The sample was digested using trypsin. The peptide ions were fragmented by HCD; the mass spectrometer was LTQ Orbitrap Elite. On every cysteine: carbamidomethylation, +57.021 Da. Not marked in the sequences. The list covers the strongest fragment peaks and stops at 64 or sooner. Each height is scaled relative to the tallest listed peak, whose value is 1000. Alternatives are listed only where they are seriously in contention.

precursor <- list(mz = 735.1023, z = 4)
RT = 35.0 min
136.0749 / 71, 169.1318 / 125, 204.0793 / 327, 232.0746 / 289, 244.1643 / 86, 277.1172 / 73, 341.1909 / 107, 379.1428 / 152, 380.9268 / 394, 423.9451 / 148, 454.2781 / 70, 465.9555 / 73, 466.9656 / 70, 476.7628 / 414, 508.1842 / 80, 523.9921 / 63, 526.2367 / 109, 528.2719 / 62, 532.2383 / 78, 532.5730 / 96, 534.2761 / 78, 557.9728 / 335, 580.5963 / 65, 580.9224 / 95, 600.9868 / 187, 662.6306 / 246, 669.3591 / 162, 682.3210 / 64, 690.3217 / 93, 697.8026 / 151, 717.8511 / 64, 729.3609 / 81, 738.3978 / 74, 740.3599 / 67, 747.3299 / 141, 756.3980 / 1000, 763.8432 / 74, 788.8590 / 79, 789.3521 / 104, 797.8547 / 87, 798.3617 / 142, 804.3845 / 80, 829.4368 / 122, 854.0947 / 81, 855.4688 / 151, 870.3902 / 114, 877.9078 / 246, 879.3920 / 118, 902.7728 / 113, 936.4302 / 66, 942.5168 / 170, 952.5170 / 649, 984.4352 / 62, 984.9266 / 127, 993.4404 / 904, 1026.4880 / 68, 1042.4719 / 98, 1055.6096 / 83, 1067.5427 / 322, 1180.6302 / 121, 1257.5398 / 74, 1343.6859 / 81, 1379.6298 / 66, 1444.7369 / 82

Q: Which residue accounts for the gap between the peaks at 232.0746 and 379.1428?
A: The residue matching the gap of 147.0682 is phenylalanine (F), residue mass 147.0684.

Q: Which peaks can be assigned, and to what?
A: 136.0749 -> imm(Y); 204.0793 -> a2; 232.0746 -> b2; 277.1172 -> internal FE; 341.1909 -> y3; 379.1428 -> b3; 454.2781 -> y4; 476.7628 -> y9 2+; 508.1842 -> b4; 532.2383 -> b15 3+; 532.5730 -> b15 3+ isotope; 534.2761 -> y10 2+; 662.6306 -> b18 3+; 669.3591 -> y6; 697.8026 -> b13 2+; 747.3299 -> b14 2+; 756.3980 -> y7; 797.8547 -> b15 2+; 798.3617 -> b15 2+ isotope; 855.4688 -> y8; 879.3920 -> b16 2+; 902.7728 -> y25 3+; 952.5170 -> y9; 984.4352 -> b18-H2O 2+; 984.9266 -> b18-NH3 2+; 993.4404 -> b18 2+; 1067.5427 -> y10; 1180.6302 -> y11; 1257.5398 -> b12; 1343.6859 -> y12; 1444.7369 -> y13

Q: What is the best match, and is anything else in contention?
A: CAFEVAAHDQGAHVTYIDPVSSQIGHK
ID confidence: very strong, 99%
Competing matches: nothing close